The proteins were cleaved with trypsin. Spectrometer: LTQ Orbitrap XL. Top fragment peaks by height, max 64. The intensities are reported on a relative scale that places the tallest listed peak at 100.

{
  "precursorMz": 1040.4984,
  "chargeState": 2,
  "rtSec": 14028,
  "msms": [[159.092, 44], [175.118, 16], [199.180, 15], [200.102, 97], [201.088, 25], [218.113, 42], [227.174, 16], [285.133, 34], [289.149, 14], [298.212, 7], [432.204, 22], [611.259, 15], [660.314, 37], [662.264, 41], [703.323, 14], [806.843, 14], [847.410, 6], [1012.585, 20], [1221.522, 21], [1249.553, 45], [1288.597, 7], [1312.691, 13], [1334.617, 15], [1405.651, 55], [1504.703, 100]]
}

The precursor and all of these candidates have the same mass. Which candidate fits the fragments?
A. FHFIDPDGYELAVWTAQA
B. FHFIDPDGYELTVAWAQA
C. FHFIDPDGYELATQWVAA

A; FHFIDPDGYELAVWTAQA. Totals of matched b and y ions: 11 for A, 8 for B and 8 for C.

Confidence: very strong
Labelled peaks: 218.113 [y2 +QA] | 289.149 [y3 +A] | 285.133 [b2 +FH] | 432.204 [b3 +F] | 660.314 [b5 +ID] | 1221.522 [b10] | 611.259 [b10 2+] | 1334.617 [b11 +L] | 1405.651 [b12 +A] | 703.323 [b12 2+] | 1504.703 [b13 +V] | 200.102 [y2-H2O] | 201.088 [y2-NH3] | 159.092 [immonium W]